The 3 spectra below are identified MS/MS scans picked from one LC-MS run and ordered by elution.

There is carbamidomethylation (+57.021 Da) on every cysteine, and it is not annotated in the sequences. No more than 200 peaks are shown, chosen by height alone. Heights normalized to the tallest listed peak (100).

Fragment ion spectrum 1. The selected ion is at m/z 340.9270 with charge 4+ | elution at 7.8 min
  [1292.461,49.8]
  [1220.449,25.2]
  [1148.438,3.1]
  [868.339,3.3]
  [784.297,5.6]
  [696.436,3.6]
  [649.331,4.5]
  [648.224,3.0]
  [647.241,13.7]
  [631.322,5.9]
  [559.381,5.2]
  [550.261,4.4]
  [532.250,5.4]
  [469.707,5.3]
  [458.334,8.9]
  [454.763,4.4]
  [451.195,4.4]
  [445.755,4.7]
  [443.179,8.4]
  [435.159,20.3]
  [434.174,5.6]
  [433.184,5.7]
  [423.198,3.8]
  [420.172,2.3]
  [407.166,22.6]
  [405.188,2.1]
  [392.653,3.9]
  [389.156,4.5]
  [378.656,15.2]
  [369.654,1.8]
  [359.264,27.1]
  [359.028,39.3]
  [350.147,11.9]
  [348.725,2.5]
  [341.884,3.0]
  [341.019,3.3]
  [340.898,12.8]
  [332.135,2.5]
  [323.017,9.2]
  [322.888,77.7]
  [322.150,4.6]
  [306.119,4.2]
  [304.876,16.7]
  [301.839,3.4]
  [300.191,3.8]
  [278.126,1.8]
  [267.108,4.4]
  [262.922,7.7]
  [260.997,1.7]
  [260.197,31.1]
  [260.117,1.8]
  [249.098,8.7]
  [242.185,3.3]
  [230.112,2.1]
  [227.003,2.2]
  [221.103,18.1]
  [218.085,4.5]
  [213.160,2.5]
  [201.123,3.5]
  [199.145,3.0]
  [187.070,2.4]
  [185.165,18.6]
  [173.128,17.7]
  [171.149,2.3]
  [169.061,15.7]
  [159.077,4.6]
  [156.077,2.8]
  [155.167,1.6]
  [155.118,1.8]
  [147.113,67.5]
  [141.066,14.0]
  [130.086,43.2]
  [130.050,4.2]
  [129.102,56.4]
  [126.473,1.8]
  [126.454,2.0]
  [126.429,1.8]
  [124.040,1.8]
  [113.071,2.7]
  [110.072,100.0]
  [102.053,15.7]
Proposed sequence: EGEHPDHTVVIK
Conf.: confident
Could also be: none found
Molecular formula: C59H93N17O20
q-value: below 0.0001
From protein: inositol-3-phosphate synthase (SMACR_06543, A0A8S8ZXD5)
Protein positions: 397-408
Stretches of unproven order: E1-G2, E3-H4, P5-D6
Explained peaks: 102.053 [a_1]; 110.072 [imm. H]; 129.102 [y_1-H2O]; 130.086 [y_1-NH3]; 147.113 [y_1]; 159.077 [a_2]; 169.061 [b_2-H2O]; 171.149 [int(VV-CO)]; 173.128 [int(TV-CO)]; 185.165 [int(VI-CO)]; 187.070 [b_2]; 199.145 [int(VV)]; 201.123 [int(TV)]; 213.160 [int(VI)]; 218.085 [b_4-H2O²⁺]; 242.185 [y_2-H2O]; 249.098 [int(EH-H2O)]; 260.197 [y_2]; 267.108 [int(EH)]; 300.191 [int(TVV)]; 348.725 [y_6²⁺]; 350.147 [int(HPD)]; 359.264 [y_3]; 392.653 [b_7-H2O²⁺]; 435.159 [b_4-H2O]; 443.179 [b_8-H2O²⁺]; 445.755 [y_8-H2O²⁺]; 451.195 [int(PDHT)]; 454.763 [y_8²⁺]; 458.334 [y_4]; 550.261 [int(PDHTV)]; 559.381 [y_5]; 647.241 [b_6-H2O]; 649.331 [int(PDHTVV)]; 696.436 [y_6]; 784.297 [b_7-H2O]

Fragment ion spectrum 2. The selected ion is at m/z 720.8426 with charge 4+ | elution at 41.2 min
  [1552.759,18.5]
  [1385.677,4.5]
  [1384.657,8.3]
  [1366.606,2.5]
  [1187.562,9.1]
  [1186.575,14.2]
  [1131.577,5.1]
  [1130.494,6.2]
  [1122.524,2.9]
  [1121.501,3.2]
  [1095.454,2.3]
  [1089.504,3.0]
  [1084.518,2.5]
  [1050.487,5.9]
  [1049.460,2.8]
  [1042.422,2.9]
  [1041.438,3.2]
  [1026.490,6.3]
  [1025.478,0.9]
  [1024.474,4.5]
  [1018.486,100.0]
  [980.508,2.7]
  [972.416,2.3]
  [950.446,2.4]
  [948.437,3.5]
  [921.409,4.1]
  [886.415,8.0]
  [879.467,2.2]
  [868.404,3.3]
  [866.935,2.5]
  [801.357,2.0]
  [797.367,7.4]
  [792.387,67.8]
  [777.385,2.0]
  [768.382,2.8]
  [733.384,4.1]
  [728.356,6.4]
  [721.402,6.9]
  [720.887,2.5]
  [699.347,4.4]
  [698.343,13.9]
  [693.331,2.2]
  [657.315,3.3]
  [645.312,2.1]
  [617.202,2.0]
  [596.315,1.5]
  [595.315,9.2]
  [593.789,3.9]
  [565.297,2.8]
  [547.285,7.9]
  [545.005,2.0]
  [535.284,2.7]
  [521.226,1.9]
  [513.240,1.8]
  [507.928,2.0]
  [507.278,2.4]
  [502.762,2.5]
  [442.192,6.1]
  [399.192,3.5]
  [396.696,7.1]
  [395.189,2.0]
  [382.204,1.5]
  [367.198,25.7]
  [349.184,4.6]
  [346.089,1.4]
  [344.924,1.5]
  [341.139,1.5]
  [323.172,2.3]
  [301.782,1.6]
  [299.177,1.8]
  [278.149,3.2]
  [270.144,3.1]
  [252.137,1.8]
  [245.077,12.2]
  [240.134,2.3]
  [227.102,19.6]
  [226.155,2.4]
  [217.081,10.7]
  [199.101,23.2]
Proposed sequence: DEPKNESTASAPTPAPTPAPEPENTGFK
Conf.: probable
Could also be: none found
Molecular formula: C124H190N32O47
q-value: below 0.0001
From protein: Acetyltransferase component of pyruvate dehydrogenase complex (SMACR_09047, A0A8S8ZK53)
Protein positions: 138-165
Stretches of unproven order: D1-E2, P3-E6, S7-A9, S10-A11, P12-T13, P20-E21, P22-K28
Explained peaks: 217.081 [a_2]; 226.155 [int(PK)]; 227.102 [b_4-NH3²⁺]; 245.077 [b_2]; 270.144 [int(APT)]; 367.198 [int(APTP)]; 395.189 [int(PAPE)]; 396.696 [y_7²⁺]; 442.192 [b_8-H2O²⁺]; 521.226 [b_10-H2O²⁺]; 535.284 [int(PAPTPA)]; 565.297 [int(PTPAPT)]; 593.789 [y_11²⁺]; 657.315 [int(PKNEST)]; 728.356 [y_14²⁺]; 768.382 [y_15-NH3²⁺]; 792.387 [y_7]; 797.367 [b_16²⁺]; 866.935 [y_17-H2O²⁺]; 972.416 [b_9]; 1018.486 [y_9]; 1041.438 [b_10-H2O]; 1042.422 [b_10-NH3]; 1084.518 [y_22²⁺]; 1089.504 [y_10]; 1130.494 [b_11]; 1186.575 [y_11]; 1384.657 [y_13]; 1552.759 [y_15]

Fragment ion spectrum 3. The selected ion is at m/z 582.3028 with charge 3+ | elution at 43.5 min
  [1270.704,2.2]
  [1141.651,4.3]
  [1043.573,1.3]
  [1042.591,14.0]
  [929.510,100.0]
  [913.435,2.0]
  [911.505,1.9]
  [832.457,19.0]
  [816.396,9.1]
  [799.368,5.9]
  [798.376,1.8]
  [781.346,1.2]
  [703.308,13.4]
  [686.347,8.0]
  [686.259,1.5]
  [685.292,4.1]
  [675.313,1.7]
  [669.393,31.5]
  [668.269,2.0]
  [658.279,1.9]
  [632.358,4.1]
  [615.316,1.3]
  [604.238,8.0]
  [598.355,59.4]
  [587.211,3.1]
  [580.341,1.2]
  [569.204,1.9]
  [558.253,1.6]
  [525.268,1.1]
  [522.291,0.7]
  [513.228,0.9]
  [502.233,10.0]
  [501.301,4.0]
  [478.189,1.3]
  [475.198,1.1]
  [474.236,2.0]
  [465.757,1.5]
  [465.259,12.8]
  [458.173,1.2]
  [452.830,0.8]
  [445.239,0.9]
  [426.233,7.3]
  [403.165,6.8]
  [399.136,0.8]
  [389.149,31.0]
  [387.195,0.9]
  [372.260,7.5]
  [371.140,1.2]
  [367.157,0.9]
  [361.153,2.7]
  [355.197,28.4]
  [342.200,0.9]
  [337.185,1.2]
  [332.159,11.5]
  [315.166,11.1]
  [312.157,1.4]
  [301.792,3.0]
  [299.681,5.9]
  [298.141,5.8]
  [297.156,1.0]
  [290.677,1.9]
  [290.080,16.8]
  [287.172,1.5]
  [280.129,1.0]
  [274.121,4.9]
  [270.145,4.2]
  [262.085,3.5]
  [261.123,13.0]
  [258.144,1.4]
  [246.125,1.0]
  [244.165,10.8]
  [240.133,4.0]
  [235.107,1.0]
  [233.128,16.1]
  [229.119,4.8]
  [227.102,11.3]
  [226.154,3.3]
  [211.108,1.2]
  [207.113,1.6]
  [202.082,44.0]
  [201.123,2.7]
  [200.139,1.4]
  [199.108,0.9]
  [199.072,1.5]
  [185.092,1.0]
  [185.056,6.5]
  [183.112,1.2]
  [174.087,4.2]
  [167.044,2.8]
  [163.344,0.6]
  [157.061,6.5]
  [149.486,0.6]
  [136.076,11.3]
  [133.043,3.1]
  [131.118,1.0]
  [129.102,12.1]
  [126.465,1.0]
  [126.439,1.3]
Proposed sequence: SNICEVLPYAPEKPK
Conf.: confident
Could also be: none found
Molecular formula: C78H125N19O24S
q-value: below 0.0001
From protein: Chromatin remodeling complex subunit (SMACR_09332, A0A8S8ZGI1)
Protein positions: 273-287
Stretches of unproven order: S1-N2, P14-K15
Explained peaks: 129.102 [y_1-H2O]; 133.043 [imm. C(cam)]; 136.076 [imm. Y]; 174.087 [a_2]; 185.056 [b_2-NH3]; 199.108 [int(PE-CO)]; 201.123 [int(EV-CO)]; 202.082 [b_2]; 207.113 [int(YA-CO)]; 211.108 [int(EV-H2O)]; 226.154 [y_2-H2O]; 227.102 [int(PE)]; 229.119 [int(EV)]; 233.128 [int(PY-CO)]; 235.107 [int(YA)]; 240.133 [int(EK-H2O)]; 244.165 [y_2]; 246.125 [int(IC-CO)]; 258.144 [int(EK)]; 261.123 [int(PY)]; 262.085 [int(CE-CO)]; 274.121 [int(IC)]; 287.172 [a_3]; 290.080 [int(CE)]; 290.677 [y_5-H2O²⁺]; 297.156 [b_3-H2O]; 298.141 [b_3-NH3]; 299.681 [y_5²⁺]; 315.166 [b_3]; 332.159 [int(PYA)]; 337.185 [int(PEK-H2O)]; 342.200 [int(EVL)]; 355.197 [int(PEK)]; 371.140 [int(CEV-H2O)]; 372.260 [y_3]; 389.149 [int(CEV)]; 403.165 [int(ICE)]; 426.233 [int(APEK)]; 458.173 [b_4-NH3]; 465.259 [y_8²⁺]; 465.757 [y_8²⁺ iso1]; 475.198 [b_4]; 501.301 [y_4]; 502.233 [int(ICEV)]; 558.253 [int(PYAPE)]; 580.341 [y_5-H2O]; 587.211 [b_5-NH3]; 598.355 [y_5]; 604.238 [b_5]; 669.393 [y_6]; 675.313 [a_6]; 685.292 [b_6-H2O]; 686.347 [int(PYAPEK)]; 703.308 [b_6]; 798.376 [b_7-H2O]; 799.368 [b_7-NH3]; 816.396 [b_7]; 832.457 [y_7]; 911.505 [y_8-H2O]; 913.435 [b_8]; 929.510 [y_8]; 1042.591 [y_9]; 1141.651 [y_10]; 1270.704 [y_11]

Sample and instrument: The analysed material came from Sordaria macrospora. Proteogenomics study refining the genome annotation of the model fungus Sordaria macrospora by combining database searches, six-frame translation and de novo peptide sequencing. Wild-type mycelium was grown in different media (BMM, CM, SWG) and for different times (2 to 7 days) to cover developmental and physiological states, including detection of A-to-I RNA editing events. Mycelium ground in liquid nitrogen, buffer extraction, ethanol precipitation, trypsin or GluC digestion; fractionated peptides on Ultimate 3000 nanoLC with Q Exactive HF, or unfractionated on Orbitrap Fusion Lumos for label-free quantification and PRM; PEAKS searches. Conditions of this sample: strain: R19027 (wild type); genotype: wild type; genome: PRJNA391581; material: mycelium; time: 7 days; medium: BMM liquid medium; method: trypsin digestion, pH 8. Peptides were produced with trypsin as the protease.